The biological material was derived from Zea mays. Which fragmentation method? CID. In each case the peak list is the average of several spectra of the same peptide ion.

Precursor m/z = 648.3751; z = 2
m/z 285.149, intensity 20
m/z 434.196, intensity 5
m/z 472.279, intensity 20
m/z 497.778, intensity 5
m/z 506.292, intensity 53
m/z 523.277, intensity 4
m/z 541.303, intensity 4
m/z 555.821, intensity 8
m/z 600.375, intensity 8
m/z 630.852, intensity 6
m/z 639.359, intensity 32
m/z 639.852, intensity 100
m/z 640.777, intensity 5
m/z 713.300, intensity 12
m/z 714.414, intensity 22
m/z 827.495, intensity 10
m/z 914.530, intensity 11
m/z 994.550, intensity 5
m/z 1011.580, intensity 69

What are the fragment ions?
- 472.28: y4
- 600.38: y5 +K
- 714.41: y6 +N
- 827.50: y7 +L
- 914.53: y8 +S
- 1011.58: y9 +P
- 506.29: y9(2+)
- 555.82: y10(2+) +V
- 285.15: b3 +QGV
- 994.55: y9-17
- 497.78: y9-17(2+)
- 639.36: parent-18(2+)
- 639.85: parent-17(2+)

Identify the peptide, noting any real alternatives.
QGVPSLNKPSIR
Assignment confidence: very high
Not ruled out: none

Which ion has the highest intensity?
The peak at m/z 639.852 is the ion parent-17(2+), which here means the whole peptide after loss of ammonia.

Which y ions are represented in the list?
y4, y5, y6, y7, y8, y9 and y10.

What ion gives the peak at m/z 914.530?
Peak m/z 914.530 -> y8: the last 8 residues (SLNKPSIR), charge 1+.